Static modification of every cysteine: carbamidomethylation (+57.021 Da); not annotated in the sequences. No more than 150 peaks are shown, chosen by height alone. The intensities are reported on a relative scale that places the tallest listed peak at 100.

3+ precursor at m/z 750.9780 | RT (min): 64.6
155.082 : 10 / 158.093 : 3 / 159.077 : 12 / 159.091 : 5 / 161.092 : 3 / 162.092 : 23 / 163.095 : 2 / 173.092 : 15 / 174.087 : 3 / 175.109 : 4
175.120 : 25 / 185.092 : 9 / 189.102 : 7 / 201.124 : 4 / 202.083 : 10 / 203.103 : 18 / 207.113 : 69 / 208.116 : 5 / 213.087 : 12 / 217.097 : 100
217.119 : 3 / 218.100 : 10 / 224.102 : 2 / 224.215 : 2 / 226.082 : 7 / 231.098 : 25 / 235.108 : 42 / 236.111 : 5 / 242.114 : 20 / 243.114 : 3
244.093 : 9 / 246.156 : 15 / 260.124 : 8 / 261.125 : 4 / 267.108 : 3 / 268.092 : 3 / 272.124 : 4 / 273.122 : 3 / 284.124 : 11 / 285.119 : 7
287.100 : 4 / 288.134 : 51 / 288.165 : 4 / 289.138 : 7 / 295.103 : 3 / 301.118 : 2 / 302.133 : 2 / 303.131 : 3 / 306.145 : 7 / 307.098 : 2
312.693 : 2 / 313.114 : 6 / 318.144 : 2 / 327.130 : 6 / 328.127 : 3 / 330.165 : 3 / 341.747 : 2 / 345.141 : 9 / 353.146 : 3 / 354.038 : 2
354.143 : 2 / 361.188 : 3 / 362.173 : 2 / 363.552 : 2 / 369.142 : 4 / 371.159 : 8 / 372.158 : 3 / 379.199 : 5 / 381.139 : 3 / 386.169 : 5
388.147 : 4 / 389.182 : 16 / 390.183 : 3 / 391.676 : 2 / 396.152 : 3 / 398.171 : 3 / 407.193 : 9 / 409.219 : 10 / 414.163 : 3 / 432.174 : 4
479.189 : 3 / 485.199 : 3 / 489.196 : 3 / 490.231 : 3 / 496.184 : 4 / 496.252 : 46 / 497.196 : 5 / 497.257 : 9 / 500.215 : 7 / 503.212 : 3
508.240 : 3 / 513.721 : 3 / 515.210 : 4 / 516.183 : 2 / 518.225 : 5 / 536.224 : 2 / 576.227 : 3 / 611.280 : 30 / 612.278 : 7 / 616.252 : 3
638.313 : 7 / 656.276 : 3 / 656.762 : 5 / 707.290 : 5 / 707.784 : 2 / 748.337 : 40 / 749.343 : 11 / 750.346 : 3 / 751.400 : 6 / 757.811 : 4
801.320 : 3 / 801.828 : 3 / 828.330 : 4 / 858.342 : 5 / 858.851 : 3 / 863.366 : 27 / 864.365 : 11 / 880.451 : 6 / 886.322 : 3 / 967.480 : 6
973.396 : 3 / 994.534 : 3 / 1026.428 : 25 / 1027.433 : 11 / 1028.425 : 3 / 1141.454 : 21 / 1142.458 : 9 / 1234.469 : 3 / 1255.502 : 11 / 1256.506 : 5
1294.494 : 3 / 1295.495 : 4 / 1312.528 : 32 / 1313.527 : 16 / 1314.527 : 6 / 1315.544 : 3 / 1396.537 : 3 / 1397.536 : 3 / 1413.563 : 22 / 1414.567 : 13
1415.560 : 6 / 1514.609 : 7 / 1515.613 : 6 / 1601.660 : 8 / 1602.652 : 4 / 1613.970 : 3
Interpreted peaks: 175.12 = y1; 246.16 = y2; 409.22 = y3; 496.25 = y4; 611.28 = y5; 748.34 = y6; 863.37 = y7; 1026.43 = y8; 513.72 = y8^2+; 1141.45 = y9; 1255.50 = y10; 1312.53 = y11; 656.76 = y11^2+; 1413.56 = y12; 707.29 = y12^2+; 1514.61 = y13; 757.81 = y13^2+; 1601.66 = y14; 801.32 = y14^2+; 858.34 = y15^2+; 973.40 = y17^2+; 235.11 = b2; 306.15 = b3; 407.19 = b4; 158.09 = y1-NH3; 1294.49 = y11-H2O; 1295.50 = y11-NH3; 1396.54 = y12-NH3; 217.10 = b2-H2O; 288.13 = b3-H2O; 389.18 = b4-H2O; 518.23 = b5-H2O; 207.11 = a2; 379.20 = a4; 155.08 = int AT-H2O; 159.08 = int SA; 173.09 = int AT; 174.09 = int NS-CO; 175.11 = int TT-CO; 185.09 = int TT-H2O; 202.08 = int NS; 203.10 = int TT; 213.09 = int TE-H2O; 226.08 = int EN-H2O; 231.10 = int TE; 242.11 = int SAT-H2O; 244.09 = int EN; 260.12 = int SAT; 284.12 = int ATE-H2O; 285.12 = int NST-H2O; 287.10 = int GND; 302.13 = int ATE; 303.13 = int NST; 327.13 = int TEN-H2O; 345.14 = int TEN; 388.15 = int TGND; 432.17 = int TENS; 208.12 = a2 13C; 218.10 = b2-H2O 13C; 236.11 = b2 13C; 289.14 = b3-H2O 13C; 390.18 = b4-H2O 13C; 497.26 = y4 13C; 612.28 = y5 13C; 749.34 = y6 13C; 750.35 = y6 13C2; 801.83 = y14^2+ 13C; 864.37 = y7 13C; 1027.43 = y8 13C; 1142.46 = y9 13C; 1256.51 = y10 13C; 1313.53 = y11 13C; 1314.53 = y11 13C2; 1397.54 = y12-NH3 13C; 1414.57 = y12 13C; 1415.56 = y12 13C2; 1515.61 = y13 13C; 1602.65 = y14 13C
Proposed sequence: FSATENSTTGNDYDHDSYAR (prob. 0.99)
Formula: C93H131N27O39; Calculated monoisotopic mass: 2249.9097 Da; Protein match: Dead/DEAH box helicase-like protein (LtaPh_0908600, A0A640KF27); Protein's organism: Leishmania tarentolae; Neutral mass: 2249.912 Da; Order not fixed by the main ion series: F1-S2

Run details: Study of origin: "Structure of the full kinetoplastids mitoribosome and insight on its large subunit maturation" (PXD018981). Species in the dataset: Leishmania tarentolae and Trypanosoma cruzi cruzi. Proteins were subjected to digestion with trypsin. How were the spectra acquired? On Q Exactive, using HCD.